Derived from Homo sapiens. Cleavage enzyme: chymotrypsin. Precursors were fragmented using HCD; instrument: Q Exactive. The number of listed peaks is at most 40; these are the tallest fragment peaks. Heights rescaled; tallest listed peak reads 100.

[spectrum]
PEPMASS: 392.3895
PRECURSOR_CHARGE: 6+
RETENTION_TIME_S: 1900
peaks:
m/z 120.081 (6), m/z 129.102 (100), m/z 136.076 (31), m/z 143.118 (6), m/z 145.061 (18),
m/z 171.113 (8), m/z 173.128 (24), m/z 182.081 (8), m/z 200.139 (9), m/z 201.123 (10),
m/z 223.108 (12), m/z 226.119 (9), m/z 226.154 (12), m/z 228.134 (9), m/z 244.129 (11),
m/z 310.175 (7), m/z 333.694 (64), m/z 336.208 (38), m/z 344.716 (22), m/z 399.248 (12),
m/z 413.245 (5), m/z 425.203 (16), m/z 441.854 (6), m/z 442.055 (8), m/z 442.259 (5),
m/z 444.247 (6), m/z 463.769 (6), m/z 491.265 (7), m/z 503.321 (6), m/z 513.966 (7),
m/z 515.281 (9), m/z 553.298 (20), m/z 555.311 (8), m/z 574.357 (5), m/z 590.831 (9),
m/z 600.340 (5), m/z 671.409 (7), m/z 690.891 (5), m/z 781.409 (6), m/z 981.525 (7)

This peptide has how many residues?
22 residues long.

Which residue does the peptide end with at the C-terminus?
Tyrosine [Y].

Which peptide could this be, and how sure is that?
GSPKVTKDGVTVAKSIDLKDKY - 0.99

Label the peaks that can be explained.
immonium Y 136.076 | b2 145.061 | y1 182.081 | y2 310.175 | y5++ 333.694 | y3 425.203 | internal VTKD 444.247 | y8++ 491.265 | y4 553.298 | y9++ 555.311 | y10++ 590.831 | y12++ 690.891 | y6 781.409 | y8 981.525

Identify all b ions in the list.
b2.

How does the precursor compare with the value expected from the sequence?
The theoretical m/z is 392.3898, which gives an error of -0.8 ppm.